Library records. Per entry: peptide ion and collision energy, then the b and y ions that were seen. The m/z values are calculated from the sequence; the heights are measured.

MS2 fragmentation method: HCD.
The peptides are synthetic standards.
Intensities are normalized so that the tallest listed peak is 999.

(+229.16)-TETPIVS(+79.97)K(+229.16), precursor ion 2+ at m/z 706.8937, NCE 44
331.218	500	b1
376.276	440	y1
460.260	999	b2
561.308	539	b3
771.445	180	b5
870.513	60	b6

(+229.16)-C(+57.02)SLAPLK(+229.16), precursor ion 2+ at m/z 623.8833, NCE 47
376.276	879	y1
390.201	709	b1
429.287	140	y6(2+)
477.233	999	b2
489.360	170	y2
586.413	659	y3
590.317	639	b3
657.450	150	y4
661.354	380	b4
758.407	20	b5
857.566	20	y6
871.491	10	b6

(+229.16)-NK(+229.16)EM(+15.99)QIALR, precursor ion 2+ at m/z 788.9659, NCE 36
175.119	999	y1
288.203	90	y2
344.213	110	b1
359.240	130	y3
472.324	80	y4
553.307	120	b5(2+)
600.383	180	y5
609.849	150	b6(2+)
617.363	30	y8(2+)
645.368	210	b7(2+)
701.471	120	b2
701.910	60	b8(2+)
747.418	70	y6
830.514	300	b3
1105.608	30	b5
1218.692	70	b6
1289.729	70	b7
1402.813	100	b8

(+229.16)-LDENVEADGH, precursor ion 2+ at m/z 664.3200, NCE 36
156.077	999	y1
213.098	749	y2
328.125	260	y3
343.254	130	b1
399.162	180	y4
458.281	290	b2
528.205	80	y5
587.324	200	b3
701.367	539	b4
800.435	400	b5
929.478	529	b6
1000.515	140	b7
1115.542	390	b8
1172.563	320	b9

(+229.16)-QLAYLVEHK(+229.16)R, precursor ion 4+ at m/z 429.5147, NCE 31
175.119	110	y1
266.692	10	y2(2+)
299.854	30	y5(3+)
335.222	170	y3(2+)
337.548	30	y6(3+)
358.229	679	b1
391.903	10	y7(3+)
399.743	250	y4(2+)
449.277	829	y5(2+)
471.313	709	b2
505.819	889	y6(2+)
542.350	589	b3
587.351	999	y7(2+)
592.337	10	b8(2+)
622.869	140	y8(2+)
669.436	10	y3
705.413	220	b4
798.478	20	y4
818.497	40	b5
897.547	20	y5

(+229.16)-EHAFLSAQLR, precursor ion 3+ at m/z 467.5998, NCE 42
175.119	280	y1
248.639	949	b2(2+)
284.158	220	b3(2+)
288.203	60	y2
357.692	40	b4(2+)
359.213	759	b1
416.262	70	y3
487.299	140	y4
496.272	999	b2
557.298	30	b8(2+)
567.309	440	b3
574.331	539	y5
687.415	240	y6
714.377	50	b4
834.483	70	y7
905.520	10	y8

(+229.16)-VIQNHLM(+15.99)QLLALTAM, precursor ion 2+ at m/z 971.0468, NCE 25
322.143	21	y3
329.239	21	b1
435.227	10	y4
442.323	10	b2
506.264	21	y5
541.305	31	b7(2+)
570.381	21	b3
605.334	146	b8(2+)
661.876	354	b9(2+)
684.424	10	b4
718.418	531	b10(2+)
732.432	10	y7
753.937	999	b11(2+)
810.479	385	b12(2+)
821.483	31	b5
861.003	166	b13(2+)
934.567	52	b6
1081.603	21	b7
1209.661	10	b8
1322.745	21	b9

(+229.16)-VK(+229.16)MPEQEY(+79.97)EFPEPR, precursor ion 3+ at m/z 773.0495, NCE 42
175.119	300	y1
272.172	999	y2
329.239	160	b1
343.752	210	b2(2+)
409.272	150	b3(2+)
457.799	10	b4(2+)
498.267	120	y4
522.320	140	b5(2+)
586.349	100	b6(2+)
645.336	90	y5
650.870	150	b7(2+)
686.497	80	b2
772.385	30	b8(2+)
774.378	20	y6
817.537	40	b3
836.907	30	b9(2+)
1017.408	10	y7
1043.632	10	b5